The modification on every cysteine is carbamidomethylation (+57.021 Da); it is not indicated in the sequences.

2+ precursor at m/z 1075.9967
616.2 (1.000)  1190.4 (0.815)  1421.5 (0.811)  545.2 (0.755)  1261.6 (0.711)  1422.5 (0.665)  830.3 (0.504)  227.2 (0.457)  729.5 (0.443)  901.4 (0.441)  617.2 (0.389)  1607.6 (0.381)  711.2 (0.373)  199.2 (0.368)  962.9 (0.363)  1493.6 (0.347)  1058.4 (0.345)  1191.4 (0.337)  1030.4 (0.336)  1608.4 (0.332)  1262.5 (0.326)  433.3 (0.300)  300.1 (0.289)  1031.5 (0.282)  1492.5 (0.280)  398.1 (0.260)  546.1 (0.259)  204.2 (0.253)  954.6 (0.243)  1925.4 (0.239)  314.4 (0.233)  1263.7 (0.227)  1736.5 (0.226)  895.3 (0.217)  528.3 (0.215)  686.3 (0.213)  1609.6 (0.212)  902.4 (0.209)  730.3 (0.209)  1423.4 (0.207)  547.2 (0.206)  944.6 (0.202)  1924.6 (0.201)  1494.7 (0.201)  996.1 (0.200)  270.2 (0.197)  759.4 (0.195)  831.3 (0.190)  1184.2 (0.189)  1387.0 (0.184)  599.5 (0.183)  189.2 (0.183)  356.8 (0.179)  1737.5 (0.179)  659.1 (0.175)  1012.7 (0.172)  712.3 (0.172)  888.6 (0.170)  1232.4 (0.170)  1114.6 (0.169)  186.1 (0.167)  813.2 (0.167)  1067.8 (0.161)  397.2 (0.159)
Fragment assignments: y2 +DK[+8.0142] at 270.2, y3 +Q at 398.1, y4 +F at 545.2, y5 +A at 616.2, y6 +L at 729.5, y7 +T at 830.3, y8 +A at 901.4, y9 +E at 1030.4, y10 +C at 1190.4, y11 +A at 1261.6, y12 +C at 1421.5, y12++ at 711.2, y13 +A at 1492.5, y14 +D at 1607.6, y15 +E at 1736.5, y17 +ST at 1924.6, y17++ at 962.9, b2 +LI at 227.2, b6 at 659.1, b7 +A at 730.3, b4-H2O at 397.2, b11-H2O at 1232.4, a2 at 199.2, y4 iso1 at 546.1, y5 iso1 at 617.2, y7 iso1 at 831.3, y8 iso1 at 902.4, y10 iso1 at 1191.4, y11 iso1 at 1262.5, y14 iso1 at 1608.4, y15 iso1 at 1737.5, y17 iso1 at 1925.4
Proposed peptides:
* LISTEDACACEATLAFQDK[+8.0142] - very high
Molecular formula: C83[13C]6H143N21[15N]2O34S2 | Theoretical neutral mass: 2149.9751 Da | Error: +1.7 ppm | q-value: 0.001 | Order not fixed by the main ion series: S3-T4, D18-K19

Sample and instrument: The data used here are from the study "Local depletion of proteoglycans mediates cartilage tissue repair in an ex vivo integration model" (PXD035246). The sample originates from Sus scrofa domesticus. Conditions of this sample: material: articular cartilage explant; medium: SILAC DMEM with 10% dialyzed FBS, heavy arginine and lysine. Digestion of the proteins employed trypsin. MS instrument: Orbitrap Fusion Lumos | fragmentation: HCD. MS2 resolution: low (0.5 m/z tolerance).